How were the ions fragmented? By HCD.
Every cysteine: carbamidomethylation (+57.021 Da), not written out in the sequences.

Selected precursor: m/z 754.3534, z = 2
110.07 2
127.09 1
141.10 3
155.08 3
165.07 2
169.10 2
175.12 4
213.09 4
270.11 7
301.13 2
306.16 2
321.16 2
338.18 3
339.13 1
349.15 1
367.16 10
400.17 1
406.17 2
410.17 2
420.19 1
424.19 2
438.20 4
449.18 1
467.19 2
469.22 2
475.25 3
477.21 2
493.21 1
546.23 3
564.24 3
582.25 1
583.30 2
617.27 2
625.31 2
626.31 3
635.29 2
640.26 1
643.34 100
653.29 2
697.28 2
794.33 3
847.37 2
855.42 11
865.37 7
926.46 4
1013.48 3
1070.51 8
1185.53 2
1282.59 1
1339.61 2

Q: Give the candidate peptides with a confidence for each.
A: {"APGPDGSAPDPAHYR": 0.99}

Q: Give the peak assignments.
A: 643.34 y5+, 855.42 y7+, 367.16 PGPD internal, 1070.51 y10+, 270.11 GPD internal, 865.37 b10+, 438.20 b5+, 213.09 PD internal, 175.12 y1+, 926.46 y8+, 626.31 y5-NH3+, 564.24 b7-H2O+, 141.10 a2+, 338.18 y2+, 155.08 PG internal, 1013.48 y9+, 321.16 y2-NH3+, 1339.61 y13+, 635.29 b8-H2O+, 306.16 PAH internal, 169.10 b2+, 424.19 PGPDG internal, 653.29 b8+, 847.37 b10-H2O+, 1185.53 y11+, 469.22 PAHY internal, 301.13 HY internal, 110.07 Imm-H, 477.21 b6-H2O+, 582.25 b7+, 1282.59 y12+, 127.09 PG-CO internal, 420.19 b5-H2O+